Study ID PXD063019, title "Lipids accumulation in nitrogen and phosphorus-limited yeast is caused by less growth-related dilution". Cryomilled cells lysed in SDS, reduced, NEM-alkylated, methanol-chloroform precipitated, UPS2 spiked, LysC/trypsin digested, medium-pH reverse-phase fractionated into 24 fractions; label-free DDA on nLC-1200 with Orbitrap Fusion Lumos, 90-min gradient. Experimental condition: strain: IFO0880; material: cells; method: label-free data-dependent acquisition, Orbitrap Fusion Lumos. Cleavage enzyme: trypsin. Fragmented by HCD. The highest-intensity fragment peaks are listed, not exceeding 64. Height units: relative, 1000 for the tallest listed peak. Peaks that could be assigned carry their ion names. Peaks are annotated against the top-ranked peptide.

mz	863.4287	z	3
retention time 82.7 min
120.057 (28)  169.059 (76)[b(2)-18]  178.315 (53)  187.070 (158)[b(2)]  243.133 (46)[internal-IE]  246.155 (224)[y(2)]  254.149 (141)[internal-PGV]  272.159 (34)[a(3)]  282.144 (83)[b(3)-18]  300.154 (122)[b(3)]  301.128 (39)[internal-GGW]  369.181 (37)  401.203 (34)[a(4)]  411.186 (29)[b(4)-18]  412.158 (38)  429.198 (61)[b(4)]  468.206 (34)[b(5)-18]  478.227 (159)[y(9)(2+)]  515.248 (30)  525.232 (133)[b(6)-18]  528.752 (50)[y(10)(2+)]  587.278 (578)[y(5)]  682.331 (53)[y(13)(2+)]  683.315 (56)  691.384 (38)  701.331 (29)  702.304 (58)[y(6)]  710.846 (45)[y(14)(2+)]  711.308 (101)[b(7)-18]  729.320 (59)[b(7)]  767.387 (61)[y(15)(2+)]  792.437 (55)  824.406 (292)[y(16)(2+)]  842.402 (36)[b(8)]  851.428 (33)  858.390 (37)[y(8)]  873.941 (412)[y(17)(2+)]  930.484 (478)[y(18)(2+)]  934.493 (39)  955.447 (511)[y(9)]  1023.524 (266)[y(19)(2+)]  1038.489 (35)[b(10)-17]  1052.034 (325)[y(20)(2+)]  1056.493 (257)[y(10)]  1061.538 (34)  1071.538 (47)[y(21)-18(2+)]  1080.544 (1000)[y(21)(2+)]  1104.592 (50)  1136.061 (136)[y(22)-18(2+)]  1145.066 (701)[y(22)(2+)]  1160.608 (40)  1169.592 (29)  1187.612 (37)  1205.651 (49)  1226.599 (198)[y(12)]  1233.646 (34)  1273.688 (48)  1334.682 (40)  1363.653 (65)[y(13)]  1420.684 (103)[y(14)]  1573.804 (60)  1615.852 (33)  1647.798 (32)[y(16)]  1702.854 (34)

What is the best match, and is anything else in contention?
EGIEGGWIVNLGHGITPGVDPEDAR
Confidence: 99%

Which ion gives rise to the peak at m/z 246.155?
Ion: y(2). m/z: 246.155. Corresponds to the last 2 residues (AR), charge 1+.

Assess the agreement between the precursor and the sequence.
The expected m/z is 863.4295, making the error -0.9 ppm.

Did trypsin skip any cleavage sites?
No missed sites.